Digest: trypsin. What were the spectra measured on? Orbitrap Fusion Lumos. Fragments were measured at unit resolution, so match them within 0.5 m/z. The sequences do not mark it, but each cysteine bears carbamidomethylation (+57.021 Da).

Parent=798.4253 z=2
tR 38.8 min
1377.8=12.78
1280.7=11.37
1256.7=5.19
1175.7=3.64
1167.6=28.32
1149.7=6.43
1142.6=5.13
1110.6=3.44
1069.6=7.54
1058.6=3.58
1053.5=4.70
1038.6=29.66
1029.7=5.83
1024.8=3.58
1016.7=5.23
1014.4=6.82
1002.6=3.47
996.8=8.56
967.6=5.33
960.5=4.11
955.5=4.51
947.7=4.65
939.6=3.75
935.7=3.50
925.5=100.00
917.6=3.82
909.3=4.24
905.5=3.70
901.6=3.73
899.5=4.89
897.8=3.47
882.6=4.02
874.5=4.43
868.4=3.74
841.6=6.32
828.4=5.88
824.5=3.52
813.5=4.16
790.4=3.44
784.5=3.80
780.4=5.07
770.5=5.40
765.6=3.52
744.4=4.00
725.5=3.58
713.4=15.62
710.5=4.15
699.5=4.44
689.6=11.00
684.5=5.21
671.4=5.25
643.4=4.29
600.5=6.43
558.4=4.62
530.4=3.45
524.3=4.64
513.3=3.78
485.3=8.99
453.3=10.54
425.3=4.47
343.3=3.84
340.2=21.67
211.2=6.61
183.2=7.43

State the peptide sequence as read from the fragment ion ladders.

Precursor m/z 798.4253 at 2+ works out to 1594.836 Da neutral mass.

In the y series, reading runs from the C-terminus and begins at water plus a proton (19.018):
y? 343.3: +324.3 = a gap of unknown composition
y? 485.3: +142.0 = a mass that would fit A + A
y? 600.5: +115.2 = D
y? 713.4: +112.9 = L/I
y? 828.4: +115.0 = D
y? 925.5: +97.1 = P
y? 1038.6: +113.1 = L/I
y? 1167.6: +129.0 = E
y? 1280.7: +113.1 = L/I
y? 1377.8: +97.1 = P
Gap between the last y ion and the whole peptide (MH+): 218.0 = perhaps A + F, or A + M(+15.99), or M + S (order unknown)

b series (read from the N-terminus; start 1.007, a proton):
b? 558.4: +557.4 = a gap of unknown composition
b? 671.4: +113.0 = L/I
b? 996.8: +325.4 = a gap of unknown composition

These steps get as far as [218.0]PLELPDLD[142.0][324.3], leaving the gaps open. Leu and Ile weigh the same, so both are written L.

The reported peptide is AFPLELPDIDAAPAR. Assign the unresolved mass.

218.0 = AF (calculated 218.106)
142.0 = AA (calculated 142.074)
324.3 = PAR (calculated 324.191)
Total: 1594.836 Da calculated, 1594.836 Da from the precursor.

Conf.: 99%
Fragment assignments: 343.3 is y3, 485.3 is y5, 530.4 is a5, 558.4 is b5, 600.5 is y6, 643.4 is a6, 671.4 is b6, 689.6 is y13++, 713.4 is y7, 828.4 is y8, 925.5 is y9, 996.8 is b9, 1038.6 is y10, 1149.7 is y11-H2O, 1167.6 is y11, 1280.7 is y12, 1377.8 is y13